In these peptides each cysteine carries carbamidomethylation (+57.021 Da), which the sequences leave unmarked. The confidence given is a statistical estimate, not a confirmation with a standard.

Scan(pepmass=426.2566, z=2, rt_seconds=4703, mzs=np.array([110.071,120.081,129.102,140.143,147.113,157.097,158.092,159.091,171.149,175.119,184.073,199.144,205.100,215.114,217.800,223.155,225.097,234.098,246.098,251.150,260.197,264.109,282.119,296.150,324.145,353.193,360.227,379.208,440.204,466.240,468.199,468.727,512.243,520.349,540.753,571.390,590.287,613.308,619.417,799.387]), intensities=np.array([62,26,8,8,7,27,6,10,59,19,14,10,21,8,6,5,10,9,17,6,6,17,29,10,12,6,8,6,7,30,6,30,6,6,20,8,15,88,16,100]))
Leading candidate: TMVLFIK
Estimated confidence: strong, 90%
Not ruled out: -
Modified residues: none | Elemental formula: C41H70N8O9S | Calculated mass: 850.4986 Da | Mass error: +0.0 ppm | Backbone bonds with an ion: 4 of 6 | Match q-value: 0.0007 | Source protein: polynucleotide adenylyltransferase (A0A0F7SQ87) | Protein positions: 166-172 | Taxon: Phaffia rhodozyma
Annotation: 147.11 [y1], 260.20 [y2], 520.35 [y4], 619.42 [y5], 129.10 [y1-H2O], 205.10 [a2], 120.08 [imm(F)]
Likely co-fragmented peptide: VVGSHWFSFGR (3+), giving 175.12 [y1], 199.14 [b2], 379.21 [y3], 466.24 [y4], 613.31 [y5], 799.39 [y6]

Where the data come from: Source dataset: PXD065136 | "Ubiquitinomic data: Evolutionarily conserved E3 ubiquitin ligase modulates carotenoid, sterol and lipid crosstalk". Taxonomy: Phaffia rhodozyma. Experimental condition: strain: CBS 6938; material: cells; time: 12 h culture; extract: K-ε-GG ubiquitin remnant peptide enrichment. Cleavage enzyme: trypsin. Spectra were recorded on Q Exactive HF-X using HCD fragmentation.